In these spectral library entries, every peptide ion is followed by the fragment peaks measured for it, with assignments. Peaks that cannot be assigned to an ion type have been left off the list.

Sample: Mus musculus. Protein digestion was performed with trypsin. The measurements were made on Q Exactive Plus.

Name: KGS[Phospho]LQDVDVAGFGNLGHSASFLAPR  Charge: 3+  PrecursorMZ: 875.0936
BEGIN PEAKS
1326.69	2749 "y13"
1042.54	10000 "y10"
985.53	3032 "y9"
848.46	6187 "y8"
842.44	5293 "p-H3PO4(3+)"
801.41	1870 "y16(2+)"
765.90	1018 "y15(2+)"
761.42	1836 "y7"
690.40	834 "y6"
493.26	1039 "y9(2+)"
484.26	159 "y9-H2O(2+)"
456.29	196 "y4"
343.21	334 "y3"
272.17	256 "y2"
255.15	177 "b3-H3PO4"
END PEAKS
ID confidence: almost certain